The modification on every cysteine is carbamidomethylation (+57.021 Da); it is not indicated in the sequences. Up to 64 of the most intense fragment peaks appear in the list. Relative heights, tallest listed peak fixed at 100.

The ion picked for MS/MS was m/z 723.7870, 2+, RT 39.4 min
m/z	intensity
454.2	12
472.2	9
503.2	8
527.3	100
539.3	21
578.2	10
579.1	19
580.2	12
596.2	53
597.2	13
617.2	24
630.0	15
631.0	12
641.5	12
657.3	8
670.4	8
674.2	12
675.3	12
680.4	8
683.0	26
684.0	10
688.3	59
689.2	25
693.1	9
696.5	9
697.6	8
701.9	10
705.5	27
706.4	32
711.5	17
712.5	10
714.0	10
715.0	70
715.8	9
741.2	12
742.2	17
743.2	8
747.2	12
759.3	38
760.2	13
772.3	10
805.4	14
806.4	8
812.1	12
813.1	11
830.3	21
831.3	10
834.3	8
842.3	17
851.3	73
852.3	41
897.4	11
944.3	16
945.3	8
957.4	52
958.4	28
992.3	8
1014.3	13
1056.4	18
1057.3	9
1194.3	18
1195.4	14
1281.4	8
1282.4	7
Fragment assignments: 503.2: y4+; 617.2: y5+ +N; 688.3: y6+ +A; 851.3: y7+ +Y; 596.2: b5+; 759.3: b6+ +Y; 830.3: b7+ +A; 944.3: b8+ +N; 1194.3: b10+ +SY; 1281.4: b11+ +S; 670.4: y6-H2O+; 834.3: y7-NH3+; 578.2: b5-H2O+; 579.1: b5-NH3+; 741.2: b6-H2O+; 742.2: b6-NH3+; 1014.3: y8+ or b9-NH3+; 715.0: parent-H2O++; 597.2: b5+ 13C; 689.2: y6+ 13C; 743.2: b6-NH3+ 13C; 760.2: b6+ 13C; 831.3: b7+ 13C; 852.3: y7+ 13C; 945.3: b8+ 13C; 1195.4: b10+ 13C; 1282.4: b11+ 13C
Best hit: GTCNYYANSYSF
Posterior probability: 99%
Runners-up: -
Modified residues: only the fixed ones
Molecular formula: C64H83N15O22S
Calculated mass: 1445.5558 Da
Mass error: +2.5 ppm
Matched intensity: 50%
Bond coverage: 6 of 11
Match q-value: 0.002
Cleavage: one end was not made by the enzyme

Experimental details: This one is from Homo sapiens. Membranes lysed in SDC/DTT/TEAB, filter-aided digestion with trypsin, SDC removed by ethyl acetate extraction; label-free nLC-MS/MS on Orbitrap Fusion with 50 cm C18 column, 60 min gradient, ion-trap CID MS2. Proteins were digested with trypsin. Spectra were acquired by CID fragmentation; the instrument was Orbitrap Fusion. The fragment scans are low resolution (about ±0.5 m/z).